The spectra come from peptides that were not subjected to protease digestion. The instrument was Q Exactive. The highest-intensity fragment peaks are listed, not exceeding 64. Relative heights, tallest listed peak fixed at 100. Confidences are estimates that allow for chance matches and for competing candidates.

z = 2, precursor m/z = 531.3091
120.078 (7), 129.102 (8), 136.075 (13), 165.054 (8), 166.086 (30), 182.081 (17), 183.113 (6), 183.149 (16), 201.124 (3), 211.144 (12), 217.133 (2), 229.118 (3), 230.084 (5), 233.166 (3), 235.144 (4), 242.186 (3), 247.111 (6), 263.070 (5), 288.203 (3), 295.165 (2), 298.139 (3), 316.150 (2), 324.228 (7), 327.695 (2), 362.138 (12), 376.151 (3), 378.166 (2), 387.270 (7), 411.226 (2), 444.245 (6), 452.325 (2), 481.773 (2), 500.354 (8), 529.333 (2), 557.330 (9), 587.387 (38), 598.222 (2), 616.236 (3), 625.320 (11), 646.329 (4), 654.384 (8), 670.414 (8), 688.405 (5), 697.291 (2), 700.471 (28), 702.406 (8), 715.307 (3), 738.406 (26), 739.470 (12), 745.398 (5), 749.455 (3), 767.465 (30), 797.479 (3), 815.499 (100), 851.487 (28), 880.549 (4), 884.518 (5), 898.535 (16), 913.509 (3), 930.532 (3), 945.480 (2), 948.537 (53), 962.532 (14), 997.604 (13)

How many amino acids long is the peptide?
Its length is 9 residues.

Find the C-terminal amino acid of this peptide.
L/I, leucine or isoleucine.

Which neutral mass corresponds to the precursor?
1060.604 Da = 2 × (m/z − 1.00728).

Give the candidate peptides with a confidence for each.
VM[+15.9949]DLSIVRL (prob. 0.99)

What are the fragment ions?
288.20 y2; 387.27 y3; 500.35 y4; 587.39 y5; 700.47 y6; 815.50 y7; 962.53 y8; 481.77 y8^2+; 247.11 b2; 362.14 b3; 898.54 y8-CH4SO; 183.11 b2-CH4SO; 298.14 b3-CH4SO; 411.23 b4-CH4SO; 316.15 DLS internal; 376.15 M[+15.9949]DL internal
Probable co-eluting peptide: LPLLKSDLY/2 at m/z 531.32, with 182.08 y1; 211.14 b2; 295.17 y2; 324.23 b3; 625.32 y5; 738.41 y6; 767.47 b7; 851.49 y7; 880.55 b8; 948.54 y8